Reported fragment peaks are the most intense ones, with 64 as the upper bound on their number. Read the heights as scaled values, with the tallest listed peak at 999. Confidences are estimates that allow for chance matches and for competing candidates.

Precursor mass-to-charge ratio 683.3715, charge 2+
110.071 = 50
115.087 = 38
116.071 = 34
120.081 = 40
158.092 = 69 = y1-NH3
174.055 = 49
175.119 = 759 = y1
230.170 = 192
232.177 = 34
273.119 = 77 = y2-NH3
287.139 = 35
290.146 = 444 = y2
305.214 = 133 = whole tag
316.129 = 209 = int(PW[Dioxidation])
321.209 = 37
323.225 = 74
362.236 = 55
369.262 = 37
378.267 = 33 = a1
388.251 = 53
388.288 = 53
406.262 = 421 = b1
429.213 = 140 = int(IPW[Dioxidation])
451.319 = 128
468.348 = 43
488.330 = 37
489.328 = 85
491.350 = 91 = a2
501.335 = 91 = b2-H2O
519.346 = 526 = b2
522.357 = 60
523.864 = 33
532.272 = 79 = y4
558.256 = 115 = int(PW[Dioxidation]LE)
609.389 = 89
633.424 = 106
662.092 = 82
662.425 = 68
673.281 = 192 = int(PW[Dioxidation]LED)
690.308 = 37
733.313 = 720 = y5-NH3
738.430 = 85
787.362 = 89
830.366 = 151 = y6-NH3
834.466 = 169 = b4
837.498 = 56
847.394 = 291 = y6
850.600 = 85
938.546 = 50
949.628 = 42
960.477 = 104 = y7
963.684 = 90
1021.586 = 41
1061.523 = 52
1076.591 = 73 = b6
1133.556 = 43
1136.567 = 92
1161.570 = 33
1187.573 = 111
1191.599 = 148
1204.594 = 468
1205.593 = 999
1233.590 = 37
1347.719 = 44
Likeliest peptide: [TMTpro]-TIPW[Dioxidation]LEDR (prob. 0.90)
Mods: a TMTpro tag on the N-terminus and dioxidation on W4 | Molecular formula: C55[13C]7H97N13[15N]2O19 | Cleavages seen: 5 of 7 | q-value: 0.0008 | Protein's organism: Mus musculus | Observed mass: 1364.728 Da

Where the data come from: The sample analysed here came from Mus musculus. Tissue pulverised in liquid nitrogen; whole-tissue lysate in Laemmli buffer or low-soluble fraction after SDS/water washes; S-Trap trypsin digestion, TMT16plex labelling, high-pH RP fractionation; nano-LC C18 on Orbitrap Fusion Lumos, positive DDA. Conditions of this sample: strain: C57BL/6J; genotype: wild type; mixed in run: ages 6, 15, 24 and 30 months. Peptides were generated by digestion with trypsin. Acquisition instrument: Orbitrap Fusion Lumos.